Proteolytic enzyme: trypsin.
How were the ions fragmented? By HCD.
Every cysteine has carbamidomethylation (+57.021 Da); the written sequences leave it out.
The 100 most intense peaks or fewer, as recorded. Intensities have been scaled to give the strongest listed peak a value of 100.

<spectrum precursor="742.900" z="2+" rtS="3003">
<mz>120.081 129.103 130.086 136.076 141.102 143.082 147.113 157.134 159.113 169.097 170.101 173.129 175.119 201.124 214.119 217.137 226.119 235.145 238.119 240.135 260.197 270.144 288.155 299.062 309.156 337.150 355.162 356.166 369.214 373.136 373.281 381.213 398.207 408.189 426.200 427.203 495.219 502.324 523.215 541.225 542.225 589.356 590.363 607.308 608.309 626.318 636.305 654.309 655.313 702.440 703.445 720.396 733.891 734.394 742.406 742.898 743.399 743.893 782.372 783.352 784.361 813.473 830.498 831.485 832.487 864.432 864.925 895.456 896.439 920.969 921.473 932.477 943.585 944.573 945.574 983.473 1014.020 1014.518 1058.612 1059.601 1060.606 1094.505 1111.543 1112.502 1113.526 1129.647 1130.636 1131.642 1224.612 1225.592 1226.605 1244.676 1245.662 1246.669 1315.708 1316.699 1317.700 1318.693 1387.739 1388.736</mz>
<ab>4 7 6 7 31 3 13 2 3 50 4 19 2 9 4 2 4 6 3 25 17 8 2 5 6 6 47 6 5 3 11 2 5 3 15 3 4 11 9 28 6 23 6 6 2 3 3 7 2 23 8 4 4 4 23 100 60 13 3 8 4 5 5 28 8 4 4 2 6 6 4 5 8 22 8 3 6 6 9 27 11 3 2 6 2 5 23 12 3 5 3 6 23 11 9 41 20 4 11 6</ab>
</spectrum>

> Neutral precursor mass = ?
The neutral mass is 1483.785 Da, from (m/z − 1.00728) × 2.

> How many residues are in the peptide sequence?
It has 14 residues.

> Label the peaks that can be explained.
129.103  y_1-H2O
130.086  y_1-NH3
141.102  a_2
143.082  int AA
147.113  y_1
169.097  b_2
170.101  b_2 isotope
173.129  int LS-CO
201.124  int LS
240.135  b_3
260.197  y_2
337.150  b_4-H2O
355.162  b_4
356.166  b_4 isotope
373.136  int ADAD
373.281  y_3
398.207  a_5
408.189  b_5-H2O
426.200  b_5
427.203  b_5 isotope
502.324  y_4
523.215  b_6-H2O
541.225  b_6
542.225  b_6 isotope
589.356  y_5
590.363  y_5 isotope
626.318  a_7
636.305  b_7-H2O
654.309  b_7
655.313  b_7 isotope
702.440  y_6
703.445  y_6 isotope
733.891  prec-H2O 2+
734.394  prec-H2O 2+ isotope
742.898  prec 2+
743.399  prec 2+ isotope
783.352  b_8
784.361  b_8 isotope
813.473  y_7-H2O
831.485  y_7
832.487  y_7 isotope
896.439  b_9
944.573  y_8
945.574  y_8 isotope
983.473  b_10
1059.601  y_9
1060.606  y_9 isotope
1094.505  b_11-H2O
1112.502  b_11
1130.636  y_10
1131.642  y_10 isotope
1225.592  b_12
1226.605  b_12 isotope
1245.662  y_11
1246.669  y_11 isotope
1316.699  y_12
1317.700  y_12 isotope
1318.693  y_12 2nd isotope
1387.739  y_13
1388.736  y_13 isotope

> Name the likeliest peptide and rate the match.
  PAADADLQ(+0.98)LSEILK (99%)

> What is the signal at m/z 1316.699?
At m/z 1316.699: y_12, corresponding to the last 12 residues (ADADLQLSEILK), charge 1+.